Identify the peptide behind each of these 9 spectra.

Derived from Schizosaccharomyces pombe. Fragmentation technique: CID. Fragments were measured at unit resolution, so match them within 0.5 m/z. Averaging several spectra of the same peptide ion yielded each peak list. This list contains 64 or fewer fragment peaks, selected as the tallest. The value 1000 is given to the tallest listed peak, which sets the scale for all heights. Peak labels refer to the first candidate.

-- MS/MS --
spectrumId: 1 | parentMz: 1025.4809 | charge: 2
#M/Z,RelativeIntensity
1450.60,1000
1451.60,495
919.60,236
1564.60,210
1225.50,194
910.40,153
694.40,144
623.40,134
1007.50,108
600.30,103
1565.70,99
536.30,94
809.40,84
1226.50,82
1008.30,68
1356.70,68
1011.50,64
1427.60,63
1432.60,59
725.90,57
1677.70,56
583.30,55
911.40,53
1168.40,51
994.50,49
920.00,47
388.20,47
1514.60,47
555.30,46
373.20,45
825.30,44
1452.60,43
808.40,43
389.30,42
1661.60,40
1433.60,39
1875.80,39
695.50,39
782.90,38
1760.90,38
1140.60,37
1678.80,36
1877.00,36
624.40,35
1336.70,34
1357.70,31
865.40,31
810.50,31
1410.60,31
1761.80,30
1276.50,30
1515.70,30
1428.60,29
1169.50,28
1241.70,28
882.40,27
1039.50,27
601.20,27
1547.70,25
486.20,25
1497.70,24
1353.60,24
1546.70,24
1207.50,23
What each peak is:
536.30: y4
623.40: y5
694.40: y6
809.40: y7
910.40: y8
1039.50: y9
1168.40: y10
1225.50: y11
1353.60: y12
1450.60: y13
725.90: y13^2+
1564.60: y14
782.90: y14^2+
1677.70: y15
919.60: y16^2+
373.20: b3
486.20: b4
600.30: b5
825.30: b7
882.40: b8
1011.50: b9
1140.60: b10
1241.70: b11
1356.70: b12
1427.60: b13
1514.60: b14
1661.60: b15
1760.90: b16
1875.80: b17
1207.50: y11-H2O
1432.60: y13-H2O
1546.70: y14-H2O
1547.70: y14-NH3
583.30: b5-NH3
808.40: b7-NH3
865.40: b8-NH3
994.50: b9-NH3
1410.60: b13-NH3
1497.70: b14-NH3
601.20: b5 iso1
624.40: y5 iso1
695.50: y6 iso1
810.50: y7 iso1
911.40: y8 iso1
1169.50: y10 iso1
1226.50: y11 iso1
1357.70: b12 iso1
1428.60: b13 iso1
1451.60: y13 iso1
1515.70: b14 iso1
1565.70: y14 iso1
1678.80: y15 iso1
1761.80: b16 iso1
1877.00: b17 iso1
Sequence: LVC(cam)LNPQGEETDASFVDR
Confidence: 99%
Other candidates: none close
Mods: carbamidomethylation on C3
From protein: Transcription initiation factor TFIID subunit 14 (tfg3, O94436)
Residues whose order the peaks leave open: L1-V2

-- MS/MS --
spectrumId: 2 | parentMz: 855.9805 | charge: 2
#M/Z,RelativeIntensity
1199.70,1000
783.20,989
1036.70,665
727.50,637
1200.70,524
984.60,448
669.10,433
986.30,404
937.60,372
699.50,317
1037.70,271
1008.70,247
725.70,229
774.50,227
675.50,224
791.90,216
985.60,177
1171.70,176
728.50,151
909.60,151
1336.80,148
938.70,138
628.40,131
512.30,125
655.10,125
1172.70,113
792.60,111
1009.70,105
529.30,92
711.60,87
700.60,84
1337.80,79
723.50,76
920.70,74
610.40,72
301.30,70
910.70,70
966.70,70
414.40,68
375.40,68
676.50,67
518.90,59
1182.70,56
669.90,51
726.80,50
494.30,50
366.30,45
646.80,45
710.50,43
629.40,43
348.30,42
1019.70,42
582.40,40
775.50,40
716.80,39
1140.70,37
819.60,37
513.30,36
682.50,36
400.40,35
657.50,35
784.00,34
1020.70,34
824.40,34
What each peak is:
375.40: y3
512.30: y4
675.50: y5
774.50: y6
984.60: y8
1140.70: y10
628.40: b6
727.50: b7
824.40: b8
937.60: b9
1036.70: b10
518.90: b10^2+
1199.70: b11
1336.80: b12
669.10: b12^2+
725.70: b13^2+
783.20: b14^2+
494.30: y4-H2O
966.70: y8-H2O
610.40: b6-H2O
710.50: b7-NH3
920.70: b9-NH3
1019.70: b10-NH3
1182.70: b11-NH3
909.60: a9
1008.70: a10
1171.70: a11
513.30: y4 iso1
629.40: b6 iso1
676.50: y5 iso1
728.50: b7 iso1
775.50: y6 iso1
938.70: b9 iso1
985.60: y8 iso1
1020.70: b10-NH3 iso1
1037.70: b10 iso1
1200.70: b11 iso1
1337.80: b12 iso1
Sequence: RELATGVPIVYHLDK
Confidence: 99%
Other candidates: none close
Mods: none
From protein: Phosphoglycerate mutase (gpm1, P36623)
Residues whose order the peaks leave open: R1-T5

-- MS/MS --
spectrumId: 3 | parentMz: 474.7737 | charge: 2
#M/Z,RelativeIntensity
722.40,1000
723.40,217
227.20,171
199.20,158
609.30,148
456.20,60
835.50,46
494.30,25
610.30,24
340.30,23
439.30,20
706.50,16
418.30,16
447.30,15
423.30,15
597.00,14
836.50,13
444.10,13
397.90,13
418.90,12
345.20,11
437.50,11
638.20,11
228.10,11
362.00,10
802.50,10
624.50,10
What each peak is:
423.30: y3
494.30: y4
609.30: y5
722.40: y6
835.50: y7
227.20: b2
340.30: b3
802.50: b7
199.20: a2
610.30: y5 iso1
723.40: y6 iso1
836.50: y7 iso1
Sequence: LLLDAFEK
Confidence: 99%
Other candidates: none close
Mods: none
From protein: Ergothioneine biosynthesis protein 1 (egt1, O94632)
Residues whose order the peaks leave open: F6-E7

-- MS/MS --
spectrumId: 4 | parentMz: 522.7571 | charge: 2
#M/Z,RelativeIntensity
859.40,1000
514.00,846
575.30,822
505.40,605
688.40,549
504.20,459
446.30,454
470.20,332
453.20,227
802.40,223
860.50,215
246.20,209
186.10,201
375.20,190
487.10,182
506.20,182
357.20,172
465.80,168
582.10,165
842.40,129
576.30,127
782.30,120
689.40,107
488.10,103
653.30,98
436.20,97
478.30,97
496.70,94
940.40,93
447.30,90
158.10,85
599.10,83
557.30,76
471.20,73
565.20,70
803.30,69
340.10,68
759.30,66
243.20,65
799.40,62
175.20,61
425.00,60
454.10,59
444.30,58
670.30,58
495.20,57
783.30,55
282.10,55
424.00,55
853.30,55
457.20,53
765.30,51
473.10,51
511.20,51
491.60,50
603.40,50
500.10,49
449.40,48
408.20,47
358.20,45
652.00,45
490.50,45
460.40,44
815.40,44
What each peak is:
175.20: y1
246.20: y2
375.20: y3
446.30: y4
575.30: y5
688.40: y6
802.40: y7
859.40: y8
465.80: y9^2+
186.10: b2
243.20: b3
357.20: b4
470.20: b5
670.30: b7
799.40: b8
557.30: y5-H2O
340.10: b4-NH3
453.20: b5-NH3
653.30: b7-NH3
782.30: b8-NH3
853.30: b9-NH3
158.10: a2 or y1-NH3
842.40: y8-NH3 or a9
514.00: prec-H2O^2+
447.30: y4 iso1
454.10: b5-NH3 iso1
471.20: b5 iso1
576.30: y5 iso1
689.40: y6 iso1
783.30: b8-NH3 iso1
803.30: y7 iso1
860.50: y8 iso1
Sequence: NAGNLEAEAR
Confidence: 99%
Other candidates: none close
Mods: none
From protein: DnaJ homolog subfamily C member 7 homolog (SPBC543.02c, Q9HGM9)
Residues whose order the peaks leave open: none

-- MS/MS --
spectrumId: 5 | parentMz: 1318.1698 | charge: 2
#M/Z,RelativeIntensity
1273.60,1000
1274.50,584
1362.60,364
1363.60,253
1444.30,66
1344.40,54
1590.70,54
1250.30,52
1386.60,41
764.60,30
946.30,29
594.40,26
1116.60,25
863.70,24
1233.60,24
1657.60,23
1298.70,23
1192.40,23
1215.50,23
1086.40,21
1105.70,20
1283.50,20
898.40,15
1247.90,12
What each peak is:
594.40: y5
1273.60: y12
1386.60: y13
1590.70: y15
946.30: b9
1192.40: b11
1362.60: b13
1657.60: b16
1344.40: b13-H2O
1274.50: y12 iso1
1363.60: b13 iso1
Sequence: M(ox)AAADLVEEVFGIPPTDVGIFSVNK
Confidence: 90%
Other candidates: none close
Mods: oxidation on M1
From protein: Putative proline--tRNA ligase C19C7.06 (prs1, O60155)
Residues whose order the peaks leave open: M1-E9, P14-T16, D17-I20, F21-K25

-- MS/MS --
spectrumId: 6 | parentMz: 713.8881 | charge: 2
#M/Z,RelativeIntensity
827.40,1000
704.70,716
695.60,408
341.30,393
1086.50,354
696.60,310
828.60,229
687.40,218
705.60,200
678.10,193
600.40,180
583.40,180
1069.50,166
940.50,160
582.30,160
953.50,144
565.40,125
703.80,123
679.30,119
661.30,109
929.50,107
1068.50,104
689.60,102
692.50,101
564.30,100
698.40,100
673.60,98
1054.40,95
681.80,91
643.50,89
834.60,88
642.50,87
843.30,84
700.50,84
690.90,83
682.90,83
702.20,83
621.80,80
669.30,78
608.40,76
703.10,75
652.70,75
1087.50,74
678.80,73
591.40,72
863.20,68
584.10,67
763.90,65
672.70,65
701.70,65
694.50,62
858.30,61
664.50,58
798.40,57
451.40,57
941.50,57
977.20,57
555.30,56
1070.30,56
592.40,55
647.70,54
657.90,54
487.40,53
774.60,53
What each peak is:
341.30: y3
827.40: y7
1054.40: y9
621.80: y11^2+
600.40: b6
1086.50: b10
582.30: b6-H2O
1068.50: b10-H2O
1069.50: b10-NH3
940.50: y8 or b9-H2O
704.70: prec-H2O^2+
828.60: y7 iso1
1070.30: b10-NH3 iso1
1087.50: b10 iso1
Sequence: LATSNIPNFQPPK
Confidence: 90%
Other candidates: none close
Mods: none
From protein: Splicing factor YJU2 (cwf16, Q9P7C5)
Residues whose order the peaks leave open: L1-A2, T3-S4, N5-I6, P7-Q10, P11-K13

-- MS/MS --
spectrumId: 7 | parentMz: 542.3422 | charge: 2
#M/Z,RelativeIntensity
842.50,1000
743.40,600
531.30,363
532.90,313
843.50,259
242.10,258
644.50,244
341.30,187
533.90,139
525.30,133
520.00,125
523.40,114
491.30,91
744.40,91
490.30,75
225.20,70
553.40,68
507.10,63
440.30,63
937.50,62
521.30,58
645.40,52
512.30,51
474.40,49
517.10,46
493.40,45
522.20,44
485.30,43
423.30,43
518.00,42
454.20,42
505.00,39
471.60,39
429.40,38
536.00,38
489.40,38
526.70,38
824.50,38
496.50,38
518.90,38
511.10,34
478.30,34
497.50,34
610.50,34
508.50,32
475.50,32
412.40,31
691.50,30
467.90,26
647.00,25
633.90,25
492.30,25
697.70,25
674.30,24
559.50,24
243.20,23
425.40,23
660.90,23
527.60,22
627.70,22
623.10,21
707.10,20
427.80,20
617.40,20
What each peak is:
474.40: y4
531.30: y5
644.50: y6
743.40: y7
842.50: y8
242.10: b2
341.30: b3
440.30: b4
553.40: b5
610.50: b6
937.50: b9
225.20: b2-NH3
423.30: b4-NH3
525.30: a5
532.90: prec-H2O^2+
645.40: y6 iso1
744.40: y7 iso1
843.50: y8 iso1
Sequence: LQVVLGDVIK
Confidence: 99%
Other candidates: none close
Mods: none
From protein: Dimethyladenosine transferase (dim1, Q9USU2)
Residues whose order the peaks leave open: L1-Q2, D7-I9

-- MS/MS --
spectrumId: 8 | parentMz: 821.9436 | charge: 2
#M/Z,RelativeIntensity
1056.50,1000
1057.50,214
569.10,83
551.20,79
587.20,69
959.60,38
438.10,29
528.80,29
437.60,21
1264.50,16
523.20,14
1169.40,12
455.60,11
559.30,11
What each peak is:
959.60: y9
1056.50: y10
528.80: y10^2+
587.20: b6
1264.50: b13
569.10: b6-H2O
1057.50: y10 iso1
Sequence: SIADSLPPPSSLVGFR
Confidence: 90%
Other candidates: none close
Mods: none
From protein: Ubiquitin-activating enzyme E1 1 (ptr3, O94609)
Residues whose order the peaks leave open: S1-L6, P8-V13, G14-R16

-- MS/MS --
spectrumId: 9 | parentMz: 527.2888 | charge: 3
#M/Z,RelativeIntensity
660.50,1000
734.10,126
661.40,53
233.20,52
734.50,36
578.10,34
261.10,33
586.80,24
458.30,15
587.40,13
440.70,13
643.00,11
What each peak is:
586.80: y9^2+
660.50: y10^2+
734.10: y11^2+
261.10: b2
578.10: y9-H2O^2+
233.20: a2
Sequence: LFFQELHELYIK
Confidence: 90%
Other candidates: none close
Mods: none
From protein: Transport protein particle 20 kDa subunit (trs20, Q9USZ5)
Residues whose order the peaks leave open: Q4-K12